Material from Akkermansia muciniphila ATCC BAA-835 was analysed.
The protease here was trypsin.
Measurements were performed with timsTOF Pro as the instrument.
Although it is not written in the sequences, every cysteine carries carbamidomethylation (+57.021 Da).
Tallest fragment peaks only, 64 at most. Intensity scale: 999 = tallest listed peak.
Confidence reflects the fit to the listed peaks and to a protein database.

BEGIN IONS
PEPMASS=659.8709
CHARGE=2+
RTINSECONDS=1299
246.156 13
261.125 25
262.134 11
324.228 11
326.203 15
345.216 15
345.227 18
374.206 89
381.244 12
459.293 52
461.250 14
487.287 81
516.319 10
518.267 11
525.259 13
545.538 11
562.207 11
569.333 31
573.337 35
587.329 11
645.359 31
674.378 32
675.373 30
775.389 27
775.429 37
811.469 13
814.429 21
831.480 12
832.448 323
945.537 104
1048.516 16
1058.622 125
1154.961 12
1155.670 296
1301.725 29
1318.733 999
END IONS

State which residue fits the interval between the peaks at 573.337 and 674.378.
Between the peaks lies a gap of 101.041, matching threonine (T), for which the residue mass is 101.048.

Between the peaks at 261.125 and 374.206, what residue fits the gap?
That is a gap of 113.081, so it matches leucine or isoleucine (L/I) (residue mass 113.084).

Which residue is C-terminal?
Arginine (R)

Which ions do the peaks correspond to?
345.227 (y3), 573.337 (y5), 674.378 (y6), 775.429 (y7), 832.448 (y8), 945.537 (y9), 1058.622 (y10), 1155.670 (y11), 261.125 (b2), 374.206 (b3), 487.287 (b4), 645.359 (b6), 814.429 (y8-H2O), 569.333 (y11-H2O^2), 459.293 (a4), 1318.733 (prec), 324.228 (int PLL)

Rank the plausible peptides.
- YPLLGTTLDLGR [high]

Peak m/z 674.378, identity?
The annotation at m/z 674.378 is y6, which stands for the last 6 residues (TLDLGR), charge 1+.

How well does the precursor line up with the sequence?
Error -1.5 ppm vs. calculated m/z 659.8719.

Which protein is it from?
Uncharacterized protein (Amuc_1828, B2UN35), residues 815 to 826.

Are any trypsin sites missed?
No.